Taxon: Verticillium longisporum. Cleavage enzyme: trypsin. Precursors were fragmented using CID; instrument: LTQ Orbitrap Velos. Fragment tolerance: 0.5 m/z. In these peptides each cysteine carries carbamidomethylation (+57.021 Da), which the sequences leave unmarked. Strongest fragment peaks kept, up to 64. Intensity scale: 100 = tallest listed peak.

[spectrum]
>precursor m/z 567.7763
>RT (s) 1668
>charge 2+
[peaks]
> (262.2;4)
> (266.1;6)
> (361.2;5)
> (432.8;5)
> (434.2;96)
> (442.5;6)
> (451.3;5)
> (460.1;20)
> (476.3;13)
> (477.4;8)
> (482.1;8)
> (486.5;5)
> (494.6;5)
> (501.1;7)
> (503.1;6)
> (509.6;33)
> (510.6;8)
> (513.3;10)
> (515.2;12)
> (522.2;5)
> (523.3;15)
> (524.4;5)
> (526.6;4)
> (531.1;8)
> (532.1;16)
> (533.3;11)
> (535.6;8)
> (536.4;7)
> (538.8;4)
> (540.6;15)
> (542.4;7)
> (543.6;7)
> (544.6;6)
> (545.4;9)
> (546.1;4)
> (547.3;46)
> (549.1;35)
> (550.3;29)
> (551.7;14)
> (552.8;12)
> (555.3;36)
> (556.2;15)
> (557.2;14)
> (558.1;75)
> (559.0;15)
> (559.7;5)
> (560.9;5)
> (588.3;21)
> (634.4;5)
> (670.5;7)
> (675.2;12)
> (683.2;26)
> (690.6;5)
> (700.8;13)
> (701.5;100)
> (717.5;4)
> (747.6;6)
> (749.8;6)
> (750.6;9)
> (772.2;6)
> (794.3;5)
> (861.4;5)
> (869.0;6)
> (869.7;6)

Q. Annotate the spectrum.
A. 266.1 y2 +CS | 434.2 y4 +PA | 547.3 y5 +L | 675.2 y7 +GA | 861.4 y9 +SV | 361.2 b4 | 460.1 b5 +V | 588.3 b7 +GA | 701.5 b8 +L | 683.2 b8-H2O

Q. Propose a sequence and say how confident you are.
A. TATSVGALPACS
Confidence: almost certain, 99%
Alternatives: none close

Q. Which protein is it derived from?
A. Lysozyme (BN1708_003719, A0A0G4LPM2), residues 214 to 225; it is shared, with other genes numbering 3.